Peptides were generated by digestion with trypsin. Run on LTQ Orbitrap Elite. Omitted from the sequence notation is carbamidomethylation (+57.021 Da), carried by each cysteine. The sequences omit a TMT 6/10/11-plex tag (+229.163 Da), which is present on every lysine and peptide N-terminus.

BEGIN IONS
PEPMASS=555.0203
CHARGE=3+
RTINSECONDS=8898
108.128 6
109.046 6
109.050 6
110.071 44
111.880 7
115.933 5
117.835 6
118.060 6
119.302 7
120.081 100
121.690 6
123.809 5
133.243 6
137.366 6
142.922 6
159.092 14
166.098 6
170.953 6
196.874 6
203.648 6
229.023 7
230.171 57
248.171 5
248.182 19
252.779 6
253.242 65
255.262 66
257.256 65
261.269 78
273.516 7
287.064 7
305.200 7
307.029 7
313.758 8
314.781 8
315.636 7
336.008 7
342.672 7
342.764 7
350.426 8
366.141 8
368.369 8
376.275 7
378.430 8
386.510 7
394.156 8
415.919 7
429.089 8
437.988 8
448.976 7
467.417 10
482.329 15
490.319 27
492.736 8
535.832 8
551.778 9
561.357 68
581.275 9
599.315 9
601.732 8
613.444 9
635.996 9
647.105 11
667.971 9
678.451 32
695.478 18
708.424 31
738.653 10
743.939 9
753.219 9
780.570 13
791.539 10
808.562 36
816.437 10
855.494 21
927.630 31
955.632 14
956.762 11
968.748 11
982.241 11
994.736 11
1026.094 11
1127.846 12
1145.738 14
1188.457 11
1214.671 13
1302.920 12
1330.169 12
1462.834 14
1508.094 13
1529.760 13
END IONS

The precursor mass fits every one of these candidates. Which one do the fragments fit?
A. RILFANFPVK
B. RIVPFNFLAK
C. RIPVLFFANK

The answer is C.

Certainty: 99%
Interpreted peaks: y1 +K 376.275, y2 +N 490.319, y3 +A 561.357, y4 +F 708.424, y5 +F 855.494, b4 695.478, b5 +L 808.562, b6 +F 955.632, b2-NH3 482.329, b4-NH3 678.451, b5-NH3 791.539, a5 780.570, a6 927.630, immonium F 120.081, tag ion 230.171